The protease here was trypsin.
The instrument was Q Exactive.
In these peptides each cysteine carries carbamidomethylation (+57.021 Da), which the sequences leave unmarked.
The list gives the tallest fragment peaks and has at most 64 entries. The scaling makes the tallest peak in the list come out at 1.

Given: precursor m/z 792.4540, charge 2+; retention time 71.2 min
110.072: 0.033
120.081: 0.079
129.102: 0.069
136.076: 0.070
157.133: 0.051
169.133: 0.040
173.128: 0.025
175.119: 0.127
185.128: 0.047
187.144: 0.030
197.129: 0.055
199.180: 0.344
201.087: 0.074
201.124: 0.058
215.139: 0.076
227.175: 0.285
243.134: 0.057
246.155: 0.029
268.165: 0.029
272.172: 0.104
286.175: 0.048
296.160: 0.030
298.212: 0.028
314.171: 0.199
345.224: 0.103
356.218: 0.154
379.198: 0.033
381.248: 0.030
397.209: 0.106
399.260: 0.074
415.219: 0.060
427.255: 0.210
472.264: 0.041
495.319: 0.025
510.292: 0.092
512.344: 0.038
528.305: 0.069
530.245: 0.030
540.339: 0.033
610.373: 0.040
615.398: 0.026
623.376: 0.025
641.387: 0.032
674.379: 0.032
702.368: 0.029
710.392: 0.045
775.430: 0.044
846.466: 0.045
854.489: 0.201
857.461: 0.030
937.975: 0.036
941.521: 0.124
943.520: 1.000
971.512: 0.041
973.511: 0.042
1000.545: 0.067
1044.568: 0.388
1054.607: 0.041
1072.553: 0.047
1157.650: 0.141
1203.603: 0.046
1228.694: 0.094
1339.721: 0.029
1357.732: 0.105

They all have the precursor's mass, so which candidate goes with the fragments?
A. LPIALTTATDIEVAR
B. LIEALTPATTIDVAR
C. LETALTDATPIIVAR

Candidate B. Ion matches (b and y): 4 for A, 17 for B and 6 for C.

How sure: high
Peak annotations: internal AL-CO = 157.133, y1 = 175.119, internal AL = 185.128, internal LT-CO = 187.144, internal LT-H2O = 197.129, a2 = 199.180, internal EA = 201.087, internal LT = 215.139, b2 = 227.175, internal IE = 243.134, y2 = 246.155, internal ALT-H2O = 268.165, internal ALT = 286.175, internal IEA-H2O = 296.160, internal IEA = 314.171, y3 = 345.224, b3 = 356.218, a4 = 399.260, y8-NH3++ = 415.219, b4 = 427.255, y9++ = 472.264, a5 = 512.344, b5 = 540.339, b6-H2O = 623.376, b6 = 641.387, y6 = 674.379, y7 = 775.430, y8 = 846.466, y9 = 943.520, y10 = 1044.568, y11 = 1157.650, y12 = 1228.694, y13-H2O = 1339.721, y13 = 1357.732